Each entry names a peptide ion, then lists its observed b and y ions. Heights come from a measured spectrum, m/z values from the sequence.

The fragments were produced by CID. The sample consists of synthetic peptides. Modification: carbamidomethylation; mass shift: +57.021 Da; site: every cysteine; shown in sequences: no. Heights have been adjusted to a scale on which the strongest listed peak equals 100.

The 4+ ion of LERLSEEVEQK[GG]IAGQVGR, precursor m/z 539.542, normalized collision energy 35
175.119 2.0 = y1
230.137 4.0 = y4 2+
232.140 18.0 = y2
243.134 4.0 = b2
258.648 8.0 = y5 2+
294.167 13.0 = y6 2+
300.179 2.0 = b5 2+
331.209 32.0 = y3
350.709 13.0 = y7 2+
357.540 4.0 = y9 3+
364.701 6.0 = b6 2+
399.235 5.0 = b3
400.555 6.0 = y10 3+
429.222 26.0 = b7 2+
433.577 11.0 = y11 3+
459.267 18.0 = y4
471.778 32.0 = y8 2+
476.592 5.0 = y12 3+
478.756 42.0 = b8 2+
485.919 27.0 = b11 3+
512.319 10.0 = b4
516.289 70.0 = y5
519.606 6.0 = y13 3+
523.614 16.0 = b12 3+
543.277 9.0 = b9 2+
547.293 39.0 = b13 3+
566.300 6.0 = b14 3+
586.311 1.0 = y15 3+
587.326 67.0 = y6
599.351 12.0 = b5
600.328 58.0 = y10 2+
607.307 17.0 = b10 2+
608.987 26.0 = b15 3+
638.345 7.0 = y16 3+
642.009 14.0 = b16 3+
649.862 28.0 = y11 2+
661.016 3.0 = b17 3+
681.359 10.0 = y17 3+
700.410 16.0 = y7
714.384 16.0 = y12 2+
728.394 100.0 = b6
778.905 3.0 = y13 2+
784.918 25.0 = b12 2+
820.436 18.0 = b13 2+
822.421 2.0 = y14 2+
848.947 5.0 = b14 2+
857.436 22.0 = b7
912.976 18.0 = b15 2+
956.505 15.0 = b8
957.014 8.0 = y16 2+
1085.547 4.0 = b9
1213.606 3.0 = b10

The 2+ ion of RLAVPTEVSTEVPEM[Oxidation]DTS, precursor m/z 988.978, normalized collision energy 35
341.230 2.0 = b3
440.298 11.0 = b4
469.160 2.0 = y4
638.398 1.0 = b6
695.255 87.0 = y6
767.441 5.0 = b7
794.324 21.0 = y7
828.419 3.0 = b15 2+
866.509 20.0 = b8
885.933 2.0 = b16 2+
923.366 6.0 = y8
936.456 5.0 = b17 2+
953.541 6.0 = b9
1024.414 2.0 = y9
1054.589 6.0 = b10
1111.446 6.0 = y10
1183.632 22.0 = b11
1210.514 2.0 = y11
1282.700 100.0 = b12
1508.796 1.0 = b14
1537.657 8.0 = y14

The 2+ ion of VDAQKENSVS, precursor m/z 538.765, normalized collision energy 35
205.118 3.0 = y2
215.103 9.0 = b2
286.140 4.0 = b3
292.150 1.0 = y3
393.193 1.0 = b7 2+
396.198 4.0 = y7 2+
406.193 2.0 = y4
414.198 19.0 = b4
431.717 21.0 = y8 2+
436.709 18.0 = b8 2+
486.243 100.0 = b9 2+
489.230 2.0 = y9 2+
663.331 13.0 = y6
671.336 5.0 = b6
785.379 9.0 = b7
791.389 6.0 = y7
862.427 18.0 = y8
872.411 27.0 = b8
971.479 5.0 = b9
977.453 2.0 = y9

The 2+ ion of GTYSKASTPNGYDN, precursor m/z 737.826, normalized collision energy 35
248.088 2.0 = y2
409.172 3.0 = b4
411.151 1.0 = y3
468.173 2.0 = y4
537.267 5.0 = b5
608.304 9.0 = b6
658.791 3.0 = y12 2+
671.799 3.0 = b13 2+
679.268 32.0 = y6
695.336 30.0 = b7
780.316 12.0 = y7
796.384 100.0 = b8
867.348 2.0 = y8
893.436 3.0 = b9
938.385 4.0 = y9
1007.479 2.0 = b10
1064.501 1.0 = b11
1066.480 2.0 = y10
1153.512 2.0 = y11
1227.564 4.0 = b12

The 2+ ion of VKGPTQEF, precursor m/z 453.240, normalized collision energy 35
166.086 25.0 = y1
228.171 34.0 = b2
285.192 3.0 = b3
295.129 6.0 = y2
306.179 1.0 = b6 2+
370.701 16.0 = b7 2+
403.706 2.0 = y7 2+
423.187 8.0 = y3
483.293 6.0 = b5
524.235 2.0 = y4
611.351 21.0 = b6
621.288 5.0 = y5
678.309 100.0 = y6
740.394 47.0 = b7
806.404 11.0 = y7

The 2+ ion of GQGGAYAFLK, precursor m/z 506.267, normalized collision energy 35
186.087 18.1 = b2
243.109 4.2 = b3
260.197 4.2 = y2
371.167 4.2 = b5
407.265 5.6 = y3
413.727 2.8 = y8 2+
478.302 9.7 = y4
534.231 2.8 = b6
605.268 1.4 = b7
641.366 18.1 = y5
712.403 5.6 = y6
752.336 2.8 = b8
769.424 12.5 = y7
826.446 100.0 = y8
865.420 5.6 = b9

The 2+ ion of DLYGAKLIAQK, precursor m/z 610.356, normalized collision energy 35
229.118 7.0 = b2
275.171 3.0 = y2
346.208 16.0 = y3
386.258 1.0 = y7 2+
392.182 3.0 = b3
414.769 7.0 = y8 2+
449.203 4.0 = b4
459.293 12.0 = y4
496.300 100.0 = y9 2+
520.240 10.0 = b5
552.842 38.0 = y10 2+
572.377 19.0 = y5
648.335 2.0 = b6
700.472 19.0 = y6
761.419 9.0 = b7
771.509 10.0 = y7
828.530 54.0 = y8
874.503 16.0 = b8
945.540 9.0 = b9
991.594 20.0 = y9
1073.599 12.0 = b10

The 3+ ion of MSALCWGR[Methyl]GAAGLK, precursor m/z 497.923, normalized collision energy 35
219.080 11.0 = b2
290.117 5.0 = b3
343.719 2.0 = y7 2+
372.230 3.0 = y8 2+
388.255 1.0 = y4
403.201 4.0 = b4
459.293 4.0 = y5
465.269 11.0 = y9 2+
488.728 21.0 = b8 2+
516.314 2.0 = y6
545.285 39.0 = y10 2+
552.758 2.0 = b10 2+
588.276 1.0 = b11 2+
601.827 34.0 = y11 2+
637.345 78.0 = y12 2+
673.329 2.0 = b13 2+
680.861 100.0 = y13 2+
686.431 19.0 = y7

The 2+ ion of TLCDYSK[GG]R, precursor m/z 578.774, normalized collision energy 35
175.119 3.0 = y1
215.139 9.0 = b2
375.170 15.0 = b3
417.257 6.0 = y2
471.709 100.0 = y6 2+
490.197 19.0 = b4
504.289 21.0 = y3
528.251 9.0 = y7 2+
653.260 3.0 = b5
667.352 17.0 = y4
740.292 1.0 = b6
782.379 26.0 = y5
942.410 45.0 = y6
982.430 3.0 = b7

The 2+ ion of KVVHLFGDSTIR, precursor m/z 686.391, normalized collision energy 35
288.203 4.0 = y2
327.239 8.0 = b3
389.251 2.0 = y3
398.203 2.0 = y7 2+
464.298 18.0 = b4
476.283 56.0 = y4
523.275 26.0 = y9 2+
542.793 2.0 = b10 2+
572.809 36.0 = y10 2+
577.382 37.0 = b5
591.310 7.0 = y5
599.335 3.0 = b11 2+
622.343 39.0 = y11 2+
648.331 35.0 = y6
724.450 17.0 = b6
781.472 3.0 = b7
795.400 100.0 = y7
896.499 40.0 = b8
908.484 75.0 = y8
983.531 2.0 = b9
1045.542 60.0 = y9
1084.579 6.0 = b10
1144.611 16.0 = y10
1197.663 7.0 = b11
1243.679 7.0 = y11

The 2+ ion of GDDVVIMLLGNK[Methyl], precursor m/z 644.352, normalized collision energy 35
275.171 15.0 = y2
288.083 8.0 = b3
332.193 66.0 = y3
345.204 4.0 = y6 2+
387.151 26.0 = b4
401.746 4.0 = y7 2+
445.277 48.0 = y4
451.281 4.0 = y8 2+
486.219 45.0 = b5
500.815 19.0 = y9 2+
558.361 40.0 = y5
599.304 73.0 = b6
615.842 100.0 = y11 2+
689.401 53.0 = y6
730.344 38.0 = b7
802.486 80.0 = y7
843.428 56.0 = b8
901.554 48.0 = y8
956.512 84.0 = b9
1000.622 6.0 = y9
1013.534 26.0 = b10
1127.577 8.0 = b11

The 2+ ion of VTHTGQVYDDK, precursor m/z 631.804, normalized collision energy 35
201.123 1.4 = b2
262.140 16.2 = y2
320.153 2.7 = y5 2+
338.182 5.4 = b3
377.167 4.1 = y3
439.230 6.8 = b4
496.251 2.7 = b5
531.746 100.0 = y9 2+
540.230 9.5 = y4
558.751 1.4 = b10 2+
582.270 16.2 = y10 2+
624.310 8.1 = b6
639.298 2.7 = y5
723.378 8.1 = b7
767.357 2.7 = y6
824.378 25.7 = y7
886.442 6.8 = b8
925.426 31.1 = y8
1001.469 27.0 = b9
1062.485 8.1 = y9
1116.496 6.8 = b10

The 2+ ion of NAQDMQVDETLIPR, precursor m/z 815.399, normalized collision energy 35
272.172 60.0 = y2
314.146 3.0 = b3
385.256 34.0 = y3
429.173 3.0 = b4
498.340 9.0 = y4
560.213 7.0 = b5
599.388 16.0 = y5
658.829 3.0 = y11 2+
688.272 8.0 = b6
722.859 17.0 = y12 2+
728.430 8.0 = y6
758.377 4.0 = y13 2+
787.340 21.0 = b7
843.457 30.0 = y7
902.367 4.0 = b8
942.525 24.0 = y8
1031.410 8.0 = b9
1070.584 19.0 = y9
1132.458 6.0 = b10
1201.625 8.0 = y10
1245.542 25.0 = b11
1316.651 14.0 = y11
1358.626 100.0 = b12
1444.710 2.0 = y12
1455.678 3.0 = b13

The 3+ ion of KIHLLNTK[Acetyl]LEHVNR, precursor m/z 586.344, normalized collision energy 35
175.119 1.0 = y1
242.186 6.0 = b2
263.148 3.0 = y4 2+
289.162 3.0 = y2
303.210 1.0 = b5 2+
327.670 5.0 = y5 2+
360.232 4.0 = b6 2+
379.245 6.0 = b3
384.212 5.0 = y6 2+
388.230 6.0 = y3
469.264 4.0 = y7 2+
492.329 13.0 = b4
495.808 8.0 = b8 2+
519.788 5.0 = y8 2+
525.289 11.0 = y4
552.350 5.0 = b9 2+
576.810 100.0 = y9 2+
605.413 3.0 = b5
616.872 3.0 = b10 2+
633.352 23.0 = y10 2+
654.332 16.0 = y5
685.401 5.0 = b11 2+
689.894 37.0 = y11 2+
719.456 3.0 = b6
734.935 5.0 = b12 2+
758.423 43.0 = y12 2+
767.416 13.0 = y6
791.957 3.0 = b13 2+
814.965 25.0 = y13 2+
820.504 4.0 = b7
937.521 4.0 = y7
990.609 2.0 = b8
1232.736 2.0 = b10
1265.696 2.0 = y10